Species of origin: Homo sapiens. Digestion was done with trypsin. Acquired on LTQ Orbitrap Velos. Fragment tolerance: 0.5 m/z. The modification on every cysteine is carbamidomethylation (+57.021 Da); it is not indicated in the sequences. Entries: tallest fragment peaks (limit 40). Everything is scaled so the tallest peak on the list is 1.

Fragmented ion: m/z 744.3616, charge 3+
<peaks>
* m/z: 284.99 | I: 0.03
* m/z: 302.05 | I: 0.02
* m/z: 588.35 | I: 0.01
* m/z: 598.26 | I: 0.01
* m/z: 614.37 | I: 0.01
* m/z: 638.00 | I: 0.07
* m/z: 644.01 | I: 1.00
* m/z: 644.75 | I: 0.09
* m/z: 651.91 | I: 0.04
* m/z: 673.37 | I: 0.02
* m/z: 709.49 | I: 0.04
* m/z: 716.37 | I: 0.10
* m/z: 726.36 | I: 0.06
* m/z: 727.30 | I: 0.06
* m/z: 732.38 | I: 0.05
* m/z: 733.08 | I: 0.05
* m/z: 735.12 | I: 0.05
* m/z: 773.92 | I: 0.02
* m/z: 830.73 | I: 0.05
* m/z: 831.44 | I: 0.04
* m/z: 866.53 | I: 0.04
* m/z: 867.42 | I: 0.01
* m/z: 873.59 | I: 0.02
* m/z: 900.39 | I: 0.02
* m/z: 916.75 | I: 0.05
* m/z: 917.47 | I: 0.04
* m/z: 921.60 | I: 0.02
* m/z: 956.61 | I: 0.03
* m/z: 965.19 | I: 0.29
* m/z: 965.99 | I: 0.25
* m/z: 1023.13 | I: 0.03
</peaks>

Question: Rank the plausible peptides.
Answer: WDPTANEDPEWILVEK[+8.0142]DR[+10.0083] - very strong

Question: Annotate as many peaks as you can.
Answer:
651.91  y10²⁺
709.49  y11²⁺
773.92  y12²⁺
866.53  y14²⁺
965.19  y16²⁺
644.01  y16³⁺
1023.13  y17²⁺
956.61  y16-H2O²⁺

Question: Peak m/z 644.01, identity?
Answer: The identity of the m/z 644.01 peak is y16³⁺: the last 16 residues (PTANEDPEWILVEKDR), charge 3+.

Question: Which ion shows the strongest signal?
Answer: The peak at m/z 644.01 is assigned to y16³⁺, which represents the last 16 residues (PTANEDPEWILVEKDR), charge 3+.

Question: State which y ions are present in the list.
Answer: y10, y11, y12, y14, y16 and y17.

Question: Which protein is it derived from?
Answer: Reticulocalbin-2 (RCN2, Q14257), residues 217 to 234.